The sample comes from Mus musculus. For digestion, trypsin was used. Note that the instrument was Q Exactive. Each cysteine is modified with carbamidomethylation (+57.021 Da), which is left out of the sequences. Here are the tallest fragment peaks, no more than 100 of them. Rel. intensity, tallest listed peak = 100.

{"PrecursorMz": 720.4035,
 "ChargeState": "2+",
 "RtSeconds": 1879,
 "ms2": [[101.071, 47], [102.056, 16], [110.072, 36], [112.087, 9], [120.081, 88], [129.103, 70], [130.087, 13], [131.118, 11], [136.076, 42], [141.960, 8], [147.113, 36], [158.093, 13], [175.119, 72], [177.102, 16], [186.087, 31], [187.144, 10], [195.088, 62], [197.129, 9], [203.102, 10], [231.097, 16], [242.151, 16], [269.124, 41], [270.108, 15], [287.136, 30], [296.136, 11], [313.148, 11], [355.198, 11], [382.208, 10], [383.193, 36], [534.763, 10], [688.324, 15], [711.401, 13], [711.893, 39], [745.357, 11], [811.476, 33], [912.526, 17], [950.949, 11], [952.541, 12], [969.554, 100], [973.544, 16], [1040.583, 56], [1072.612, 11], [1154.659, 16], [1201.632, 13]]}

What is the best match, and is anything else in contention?
QGTLAGTGPQLQLR
Probability: 0.99

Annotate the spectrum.
175.119: y_1 +R
811.476: y_7
912.526: y_8 +T
969.554: y_9 +G
1040.583: y_10 +A
186.087: b_2 +QG
287.136: b_3 +T
269.124: b_3-H2O
270.108: b_3-NH3
382.208: b_4-H2O
383.193: b_4-NH3
101.071: a_1
158.093: a_2
711.401: precursor-H2O++
711.893: precursor-NH3++
242.151: internal QL
313.148: internal GTGP
112.087: immonium R-NH3